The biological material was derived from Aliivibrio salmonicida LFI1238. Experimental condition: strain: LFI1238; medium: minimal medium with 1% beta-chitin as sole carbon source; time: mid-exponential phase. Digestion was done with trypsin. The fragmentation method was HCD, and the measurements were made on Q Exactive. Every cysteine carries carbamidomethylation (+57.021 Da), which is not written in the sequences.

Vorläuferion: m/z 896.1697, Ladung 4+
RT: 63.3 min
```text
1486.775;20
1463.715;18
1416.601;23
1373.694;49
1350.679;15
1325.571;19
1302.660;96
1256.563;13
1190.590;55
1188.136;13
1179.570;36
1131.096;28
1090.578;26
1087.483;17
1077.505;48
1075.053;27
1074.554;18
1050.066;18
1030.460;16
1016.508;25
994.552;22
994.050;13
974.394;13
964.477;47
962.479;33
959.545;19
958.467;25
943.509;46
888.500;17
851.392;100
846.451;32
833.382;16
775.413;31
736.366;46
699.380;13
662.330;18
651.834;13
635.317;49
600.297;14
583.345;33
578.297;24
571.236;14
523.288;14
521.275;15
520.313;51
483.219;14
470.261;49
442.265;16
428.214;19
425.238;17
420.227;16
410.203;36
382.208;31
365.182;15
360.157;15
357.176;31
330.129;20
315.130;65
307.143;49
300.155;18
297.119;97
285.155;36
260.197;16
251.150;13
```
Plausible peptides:
1. ANVSEVMNLIGDVDGRDCVIVDDMIDTGGTLCK (prob. 0.90)
Mods: only the fixed ones | Elemental formula: C146H245N41O55S4 | Monoisotopic mass: 3580.6518 Da | Matched intensity: 30% | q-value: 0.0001 | From protein: Ribose-phosphate pyrophosphokinase (prs, B6EHH1) | Protein's organism: Aliivibrio salmonicida | Neutral mass: 3580.650 Da | Residues the ladder does not order: A1-V3, S4-V6, M7-L9, I10-V21, D22-M24, C32-K33
Ions assigned:
285.155 b3
307.143 y2
330.129 int(DVD)
360.157 int(EVM)
420.227 y3
483.219 b5-H2O
521.275 y4
578.297 y5
600.297 b6
635.317 y6
736.366 y7
833.382 y8-H2O
851.392 y8
958.467 b9
964.477 y9
1077.505 y10-H2O
1325.571 y12
Probable co-eluting peptide: EGQILFTYLHLAPDFPQTEDLIK [z=3] - y2 260.197, b3 315.130, b4 428.214, y7 846.451, y8 943.509, y9 1090.578, y11 1302.660, y12 1373.694, y13 1486.775